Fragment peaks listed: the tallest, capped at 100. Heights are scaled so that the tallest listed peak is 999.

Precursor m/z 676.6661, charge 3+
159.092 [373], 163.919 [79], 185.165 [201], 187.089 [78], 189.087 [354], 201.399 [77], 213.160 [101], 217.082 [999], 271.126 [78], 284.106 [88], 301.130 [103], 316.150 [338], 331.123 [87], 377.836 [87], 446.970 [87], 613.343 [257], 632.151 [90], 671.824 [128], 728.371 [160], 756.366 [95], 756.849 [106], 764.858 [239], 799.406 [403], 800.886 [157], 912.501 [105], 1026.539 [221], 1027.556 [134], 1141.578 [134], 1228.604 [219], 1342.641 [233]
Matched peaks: b2+ (217.082), y6+ (799.406), immonium W (159.092), a2+ (189.087), b3+ (316.150), y4+ (613.343), y12++ (764.858), y11+ (1342.641), y8+ (1026.539), y10+ (1228.604), int VL-CO (185.165), y5+ (728.371), y9+ (1141.578), y11++ (671.824), y7+ (912.501), int WN (301.130), int VL (213.160)
Top hit: SEVLAWNSDNLADYFRK
Probability: 0.99
Other candidates: none
Modified residues: none
Formula: C91H134N24O29
Mass error: +0.8 ppm
Matched intensity: 79%
Cleavages seen: 11 of 16
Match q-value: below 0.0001
Neutral mass: 2026.976 Da

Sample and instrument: Species of origin: Mus musculus. Proteins were subjected to digestion with trypsin. Mass spectrometer Orbitrap Exploris 480, fragmentation HCD.